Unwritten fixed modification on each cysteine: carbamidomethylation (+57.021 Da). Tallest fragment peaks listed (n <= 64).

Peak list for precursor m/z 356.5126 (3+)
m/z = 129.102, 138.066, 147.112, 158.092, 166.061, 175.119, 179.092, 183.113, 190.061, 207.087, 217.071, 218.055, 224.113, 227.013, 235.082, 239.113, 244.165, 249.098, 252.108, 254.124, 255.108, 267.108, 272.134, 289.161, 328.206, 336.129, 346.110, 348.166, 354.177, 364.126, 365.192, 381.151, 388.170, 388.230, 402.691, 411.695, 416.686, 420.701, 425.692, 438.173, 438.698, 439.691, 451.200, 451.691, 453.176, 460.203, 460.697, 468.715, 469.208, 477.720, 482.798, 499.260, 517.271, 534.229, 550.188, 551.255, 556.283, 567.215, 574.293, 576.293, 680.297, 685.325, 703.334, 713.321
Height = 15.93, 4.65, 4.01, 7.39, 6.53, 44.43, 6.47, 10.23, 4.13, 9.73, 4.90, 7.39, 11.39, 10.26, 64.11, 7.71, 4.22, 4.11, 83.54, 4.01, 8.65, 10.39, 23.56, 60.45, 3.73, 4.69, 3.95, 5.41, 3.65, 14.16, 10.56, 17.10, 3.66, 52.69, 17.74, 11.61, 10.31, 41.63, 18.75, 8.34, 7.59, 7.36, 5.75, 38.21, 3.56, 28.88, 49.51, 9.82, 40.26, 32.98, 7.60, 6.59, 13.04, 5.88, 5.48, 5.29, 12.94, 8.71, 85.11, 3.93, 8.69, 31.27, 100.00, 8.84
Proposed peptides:
1) INHEGEVNR (near certain)
Elemental formula: C43H70N16O16; Calculated mass: 1066.5156 Da; Precursor mass error: +0.4 ppm; Backbone bonds with an ion: 8 of 8; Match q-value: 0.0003; Measured neutral mass: 1066.516 Da; Order taken from the database: none
Peak annotations:
y6	703.334
y5	574.293
int. NH	252.108
y2	289.161
y3	388.230
y1	175.119
y7++	420.701
y8-NH3++	469.208
y8++	477.720
y6-H2O	685.325
y2-NH3	272.134
int. NHE	381.151
y4	517.271
y5-H2O	556.283
y7-H2O++	411.695
int. NH-CO	224.113
b3	365.192
int. HE	267.108
y8-H2O++	468.715
b6	680.297
int. NHEG	438.173
int. HE-CO	239.113
b8-NH3++	438.698
y1-NH3	158.092
y4-H2O	499.260
b5-NH3	534.229
b3-NH3	348.166
b5	551.255
int. HE-H2O	249.098

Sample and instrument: organism=Homo sapiens. Sample details: treatment: bait: KAT6A-P300 fusion. Proteins were cut into peptides with trypsin. MS/MS on Orbitrap Exploris 480, fragmentation by HCD.